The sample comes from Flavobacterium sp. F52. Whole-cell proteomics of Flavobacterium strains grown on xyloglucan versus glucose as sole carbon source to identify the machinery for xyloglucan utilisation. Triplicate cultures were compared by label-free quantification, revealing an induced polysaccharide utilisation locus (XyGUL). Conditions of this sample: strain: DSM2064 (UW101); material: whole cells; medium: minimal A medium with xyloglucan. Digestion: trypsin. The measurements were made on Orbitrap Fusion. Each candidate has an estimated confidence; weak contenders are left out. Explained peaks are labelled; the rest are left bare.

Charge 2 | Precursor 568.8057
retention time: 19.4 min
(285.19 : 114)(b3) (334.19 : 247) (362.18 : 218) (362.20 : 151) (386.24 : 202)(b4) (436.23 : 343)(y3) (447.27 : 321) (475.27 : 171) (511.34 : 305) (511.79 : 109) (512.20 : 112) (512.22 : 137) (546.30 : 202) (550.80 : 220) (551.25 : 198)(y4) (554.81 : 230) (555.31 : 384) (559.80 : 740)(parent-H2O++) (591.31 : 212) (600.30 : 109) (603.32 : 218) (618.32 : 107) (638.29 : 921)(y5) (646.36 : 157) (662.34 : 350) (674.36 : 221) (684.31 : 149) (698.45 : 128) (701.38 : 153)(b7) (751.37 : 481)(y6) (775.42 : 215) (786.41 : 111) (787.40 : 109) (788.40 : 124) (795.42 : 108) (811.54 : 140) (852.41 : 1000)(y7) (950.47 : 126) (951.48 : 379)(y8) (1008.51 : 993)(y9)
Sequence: KGVTLSDNFR
Estimated confidence: 0.75
Next best: KGVTISDNFR (confidence 0.25)